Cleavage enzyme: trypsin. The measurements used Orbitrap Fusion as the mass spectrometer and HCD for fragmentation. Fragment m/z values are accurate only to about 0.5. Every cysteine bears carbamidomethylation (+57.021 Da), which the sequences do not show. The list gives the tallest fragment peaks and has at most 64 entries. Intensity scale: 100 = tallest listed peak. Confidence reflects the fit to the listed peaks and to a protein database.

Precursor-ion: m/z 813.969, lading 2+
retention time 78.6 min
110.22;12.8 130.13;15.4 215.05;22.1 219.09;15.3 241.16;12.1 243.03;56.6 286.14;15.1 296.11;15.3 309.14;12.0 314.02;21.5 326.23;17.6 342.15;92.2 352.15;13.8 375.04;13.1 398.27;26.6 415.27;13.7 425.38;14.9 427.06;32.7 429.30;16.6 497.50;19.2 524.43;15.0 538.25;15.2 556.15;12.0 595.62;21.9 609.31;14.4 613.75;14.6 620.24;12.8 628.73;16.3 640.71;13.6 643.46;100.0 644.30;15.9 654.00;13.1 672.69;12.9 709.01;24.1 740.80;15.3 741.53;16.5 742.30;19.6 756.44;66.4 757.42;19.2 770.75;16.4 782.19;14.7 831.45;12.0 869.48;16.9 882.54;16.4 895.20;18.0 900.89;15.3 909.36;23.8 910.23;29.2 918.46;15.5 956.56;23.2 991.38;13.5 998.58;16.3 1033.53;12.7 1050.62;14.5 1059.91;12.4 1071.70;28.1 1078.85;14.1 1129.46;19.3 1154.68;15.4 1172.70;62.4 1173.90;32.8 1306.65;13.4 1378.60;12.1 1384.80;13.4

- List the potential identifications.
  ELVITDSILPTQAVK
Match probability: 0.98
Runners-up: none in contention

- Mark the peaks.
  y1-NH3: 130.13
a2: 215.05
b2: 243.03
a3: 314.02
b3: 342.15
b5-H2O: 538.25
b5: 556.15
y6 or y12²⁺: 643.46
y7: 756.44
y7+i: 757.42
y8: 869.48
y9: 956.56
y10: 1071.70
y11-H2O or a11: 1154.68
y11: 1172.70
y11+i: 1173.90
y13: 1384.80

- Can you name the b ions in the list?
  b2, b3 and b5.

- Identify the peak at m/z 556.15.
  Peak at m/z 556.15, assigned b5: the first 5 residues (ELVIT), charge 1+.

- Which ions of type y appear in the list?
  y7, y8, y9, y10, y11 and y13.